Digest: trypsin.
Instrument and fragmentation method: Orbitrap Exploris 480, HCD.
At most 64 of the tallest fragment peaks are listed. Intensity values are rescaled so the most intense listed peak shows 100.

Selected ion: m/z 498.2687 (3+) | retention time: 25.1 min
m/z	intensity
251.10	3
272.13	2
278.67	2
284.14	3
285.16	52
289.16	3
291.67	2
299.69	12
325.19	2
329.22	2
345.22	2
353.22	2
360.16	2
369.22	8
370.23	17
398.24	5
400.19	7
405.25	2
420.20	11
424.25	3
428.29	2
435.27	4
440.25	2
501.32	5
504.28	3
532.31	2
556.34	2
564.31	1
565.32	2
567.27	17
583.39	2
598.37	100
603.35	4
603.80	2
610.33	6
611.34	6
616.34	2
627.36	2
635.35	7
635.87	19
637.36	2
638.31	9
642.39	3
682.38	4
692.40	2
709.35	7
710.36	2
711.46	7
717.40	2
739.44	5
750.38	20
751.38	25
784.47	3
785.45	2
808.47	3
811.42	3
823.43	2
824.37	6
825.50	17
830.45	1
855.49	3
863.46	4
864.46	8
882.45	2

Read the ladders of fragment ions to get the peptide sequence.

With m/z 498.2687 and charge 3+, the precursor has a neutral mass of 1491.784 Da.

y ions read from the C-terminal end; the starting point is water plus a proton (19.018):
y2 289.16: +270.14 = a mass that would fit N + R
y3 420.20: +131.04 = M
y4 567.27: +147.07 = F
y5 638.31: +71.04 = A
y6 709.35: +71.04 = A
y7 824.37: +115.02 = D
Subtracting the last y ion from MH+: 668.42 = an unresolved gap

Starting from a proton (1.007), the b series reads from the N-terminus:
b? 329.22: +328.21 = an unresolved gap
b? 428.29: +99.07 = V
b? 556.34: +128.05 = Q
b? 784.47: +228.13 = a mass that would fit D + L/I, or E + V
b? 855.49: +71.02 = A

Between the cleavages of b 556.34 and y 824.37, by the precursor mass: 113.09 = L/I

From these steps alone: <328.21>VQLDAAFM<270.14>. L = Leu or Ile.

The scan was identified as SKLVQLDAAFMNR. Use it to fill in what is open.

The gap of 328.21 is SKL, calculated 328.211.
The gap of 270.14 is NR, calculated 270.144.
Peptide mass: 1491.787 Da (calculated).

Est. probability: 0.99
Fragment assignments:
* 272.13 = y2-NH3
* 278.67 = b5^2
* 284.14 = y4^2
* 289.16 = y2
* 329.22 = b3
* 420.20 = y3
* 428.29 = b4
* 556.34 = b5
* 567.27 = y4
* 638.31 = y5
* 709.35 = y6
* 784.47 = b7
* 824.37 = y7
* 855.49 = b8
Likely interfering peptide: MLDAEFIR (2+), giving b3 360.16, y3 435.27, y4 564.31, y5 635.35, y6 750.38, y7 863.46